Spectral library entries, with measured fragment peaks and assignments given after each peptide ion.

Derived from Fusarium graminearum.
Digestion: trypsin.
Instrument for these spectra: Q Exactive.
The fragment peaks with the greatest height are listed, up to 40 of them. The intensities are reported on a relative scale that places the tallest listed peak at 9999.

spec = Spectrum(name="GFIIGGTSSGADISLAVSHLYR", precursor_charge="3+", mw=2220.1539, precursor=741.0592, peakList={175.119: (959, "y_1"), 177.103: (3657, "a_2"), 183.150: 1261, 199.181: 1271, 205.098: (4384, "b_2"), 211.145: 723, 218.150: 783, 273.160: 1427, 299.062: 989, 318.182: (6201, "b_3"), 331.125: (799, "internal SGAD"), 338.183: (1559, "y_2"), 342.167: 759, 375.205: 961, 418.157: 718, 451.270: (907, "y_3"), 500.212: 720, 587.330: 1267, 588.327: (1390, "y_4"), 635.857: 7968, 675.359: (4865, "y_5"), 728.317: 718, 745.394: 746, 774.428: (3166, "y_6"), 788.415: (829, "y_15(2+)"), 827.391: 762, 845.464: (5263, "y_7"), 895.959: (2199, "y_18(2+)"), 940.482: 801, 952.506: (794, "y_19(2+)"), 953.007: (1211, "y_19(2+)+i"), 958.550: (2668, "y_8"), 1045.582: (9999, "y_9"), 1158.674: (3293, "y_10"), 1173.651: 975, 1270.709: 1229, 1273.691: (3391, "y_11"), 1344.730: (1387, "y_12"), 1401.750: (2746, "y_13"), 1488.782: (1446, "y_14")})
Posterior probability: 99%

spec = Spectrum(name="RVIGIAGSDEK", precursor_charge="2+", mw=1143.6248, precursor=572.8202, peakList={84.045: (946, "imm. E-H2O"), 84.082: (3086, "imm. K-NH3"), 86.097: (815, "imm. L/I"), 92.282: 406, 102.056: (1448, "imm. E"), 110.072: 866, 120.081: 505, 129.103: (4644, "y_1-H2O"), 130.087: (2988, "y_1-NH3"), 147.113: (4050, "y_1"), 157.109: 431, 175.120: 772, 211.155: 436, 240.135: 1010, 246.158: 397, 258.146: (5212, "y_2-H2O"), 276.156: (4249, "y_2"), 331.126: (421, "internal AGSD"), 391.183: (626, "y_3"), 446.708: 711, 511.371: (1097, "a_5"), 535.239: (1032, "y_5"), 539.366: (1976, "b_5"), 563.814: (978, "precursor-H2O(2+)"), 564.310: (1564, "precursor-NH3(2+)"), 582.412: (576, "a_6"), 606.275: (742, "y_6"), 610.405: (1590, "b_6"), 639.430: (477, "a_7"), 667.427: (1018, "b_7"), 726.465: (504, "a_8"), 754.462: (919, "b_8"), 795.354: 431, 797.500: 1030, 852.454: (1104, "b_9-NH3"), 869.487: (9999, "b_9"), 889.468: (432, "y_9"), 970.535: (1588, "a_10"), 998.531: (1935, "b_10"), 1016.537: 500})
Posterior probability: 99%

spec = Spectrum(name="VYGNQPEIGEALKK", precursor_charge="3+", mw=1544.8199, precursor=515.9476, peakList={129.103: (3191, "y_1-H2O"), 136.076: (9999, "imm. Y"), 147.113: (1063, "y_1"), 172.072: (1576, "internal GN"), 187.072: (587, "internal GE"), 189.099: 1210, 199.108: (829, "internal PE-CO"), 221.092: (629, "internal YG"), 226.083: 970, 227.103: (2010, "internal PE"), 235.145: (5790, "a_2"), 243.109: (1006, "internal NQ"), 258.109: (1262, "internal GEA"), 263.139: (999, "b_2"), 275.208: (1514, "y_2"), 283.104: 1515, 300.130: (1540, "internal GNQ"), 335.136: (1600, "internal YGN"), 352.163: 1913, 371.192: (1300, "internal IGEA"), 388.293: (811, "y_3"), 451.229: 649, 459.330: (1143, "y_4"), 463.194: (881, "internal YGNQ"), 492.793: (1555, "y_9(2+)"), 545.236: (663, "b_5-NH3"), 547.819: (1468, "y_10-H2O(2+)"), 548.310: (1398, "y_10-NH3(2+)"), 562.263: (1844, "b_5"), 596.319: 644, 597.292: (778, "internal PEIGEA"), 633.839: (744, "y_12-NH3(2+)"), 642.357: (615, "y_12(2+)"), 645.395: (4951, "y_6"), 710.375: 834, 758.481: (2719, "y_7"), 838.465: 1037, 869.510: (776, "y_8-H2O"), 887.524: (1300, "y_8"), 984.575: (9247, "y_9")})
Posterior probability: 99%

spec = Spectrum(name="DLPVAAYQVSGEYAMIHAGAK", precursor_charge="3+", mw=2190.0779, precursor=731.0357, peakList={169.134: (7162, "internal PV-CO"), 183.113: 994, 197.129: (4902, "internal PV"), 201.124: (9999, "a_2"), 207.113: 1065, 229.118: (1844, "b_2"), 268.166: (4865, "internal PVA"), 274.103: (1527, "internal SGE"), 275.172: (1338, "y_3"), 292.130: (3918, "internal YQ"), 311.207: 1007, 315.667: 1046, 326.172: (1269, "b_3"), 339.204: (3740, "internal PVAA"), 346.210: (2690, "y_4"), 363.166: (1562, "internal AYQ"), 434.203: (2032, "internal AAYQ"), 474.272: 1798, 483.269: (5888, "y_5"), 502.269: (2081, "internal PVAAY"), 519.295: 1297, 533.275: 1251, 596.354: (3466, "y_6"), 630.327: (4318, "internal PVAAYQ"), 674.389: 1647, 722.853: (1054, "y_14-NH3(2+)"), 727.395: (4772, "y_7"), 729.393: 2424, 798.432: (6088, "y_8"), 802.462: 972, 873.483: 1693, 883.926: (1080, "y_17(2+)"), 961.497: (4572, "y_9"), 1002.493: 2230, 1004.507: 1122, 1090.540: (1323, "y_10"), 1147.558: (4563, "y_11"), 1234.594: (9921, "y_12"), 1333.664: (3569, "y_13"), 1462.730: 1095})
Posterior probability: 99%

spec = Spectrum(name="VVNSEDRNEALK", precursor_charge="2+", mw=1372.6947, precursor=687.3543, peakList={129.103: (4193, "y_1-H2O"), 130.087: (3140, "y_1-NH3"), 147.113: (6555, "y_1"), 171.150: (9999, "a_2"), 199.145: (3931, "b_2"), 230.115: 654, 260.198: (2570, "y_2"), 301.150: (583, "internal VNS"), 313.187: (735, "b_3"), 331.236: (1408, "y_3"), 447.254: 549, 522.243: (1193, "b_9(2+)"), 556.308: (745, "y_5-H2O"), 557.757: (555, "b_10(2+)"), 579.772: (754, "y_10-NH3(2+)"), 588.289: (3285, "y_10(2+)"), 637.824: (2911, "y_11(2+)"), 669.398: 2696, 670.378: 858, 678.348: (685, "precursor-H2O(2+)"), 678.844: (702, "precursor-NH3(2+)"), 730.421: (1801, "y_6"), 845.329: 710, 845.451: (650, "y_7"), 916.374: 1654, 974.481: 953, 1015.460: 907, 1029.472: 1023, 1043.479: (2924, "b_9"), 1047.467: 556, 1061.530: (2153, "y_9"), 1086.506: 711, 1114.519: (4778, "b_10"), 1157.541: 733, 1158.539: (1782, "y_10-NH3"), 1175.571: (6326, "y_10"), 1199.603: (2385, "a_11"), 1200.592: 861, 1227.601: (3101, "b_11"), 1245.608: 575})
Posterior probability: 99%